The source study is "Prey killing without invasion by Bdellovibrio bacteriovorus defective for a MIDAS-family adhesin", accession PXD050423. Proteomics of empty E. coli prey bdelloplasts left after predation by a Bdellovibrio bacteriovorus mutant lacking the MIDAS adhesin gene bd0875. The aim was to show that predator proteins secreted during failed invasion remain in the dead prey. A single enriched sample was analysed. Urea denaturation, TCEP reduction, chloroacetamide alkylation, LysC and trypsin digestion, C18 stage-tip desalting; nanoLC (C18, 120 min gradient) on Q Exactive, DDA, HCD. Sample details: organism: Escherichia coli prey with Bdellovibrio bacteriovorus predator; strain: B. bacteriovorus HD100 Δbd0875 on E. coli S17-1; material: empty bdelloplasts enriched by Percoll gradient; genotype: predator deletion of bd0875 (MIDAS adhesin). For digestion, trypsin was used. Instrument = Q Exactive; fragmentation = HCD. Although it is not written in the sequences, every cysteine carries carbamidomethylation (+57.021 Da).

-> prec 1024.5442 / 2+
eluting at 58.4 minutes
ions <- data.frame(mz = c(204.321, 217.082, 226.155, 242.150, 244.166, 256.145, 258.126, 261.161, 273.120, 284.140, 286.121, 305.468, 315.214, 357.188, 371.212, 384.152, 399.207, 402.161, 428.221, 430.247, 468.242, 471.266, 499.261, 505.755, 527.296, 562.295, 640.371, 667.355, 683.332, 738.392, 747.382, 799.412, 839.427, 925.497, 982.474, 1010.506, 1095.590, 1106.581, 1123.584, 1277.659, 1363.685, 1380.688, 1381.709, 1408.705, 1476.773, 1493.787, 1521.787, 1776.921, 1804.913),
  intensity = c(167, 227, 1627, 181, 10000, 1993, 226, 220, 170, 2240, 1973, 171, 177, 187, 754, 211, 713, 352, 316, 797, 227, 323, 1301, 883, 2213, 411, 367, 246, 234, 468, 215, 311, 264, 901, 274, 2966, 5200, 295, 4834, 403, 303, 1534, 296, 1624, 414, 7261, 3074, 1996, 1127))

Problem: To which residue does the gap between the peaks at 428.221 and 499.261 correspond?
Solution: Delta = 71.040; match: alanine (A) (residue mass 71.037).

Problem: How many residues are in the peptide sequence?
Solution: Peptide length = 21 residues.

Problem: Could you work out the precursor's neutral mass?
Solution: The calculation (m/z − 1.00728) × 2 returns 2047.074 Da.

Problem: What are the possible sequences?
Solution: RAEAAPAATGGGIPGMLPWPK [very high, 99%]

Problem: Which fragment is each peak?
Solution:
- y2-H2O, 226.155
- y2, 244.166
- internal-PW-CO, 256.145
- internal-TGGG, 273.120
- internal-PW, 284.140
- internal-PGM, 286.121
- b3, 357.188
- internal-IPGM, 399.207
- b4, 428.221
- y3, 430.247
- b11-H2O²⁺, 468.242
- a5, 471.266
- b5, 499.261
- b12²⁺, 505.755
- y4, 527.296
- b13²⁺, 562.295
- b7, 667.355
- b8, 738.392
- b9, 839.427
- y8, 925.497
- b12, 1010.506
- y10, 1095.590
- b13, 1123.584
- b15, 1277.659
- y14, 1381.709
- b16, 1408.705
- a17, 1493.787
- b17, 1521.787
- a19, 1776.921
- b19, 1804.913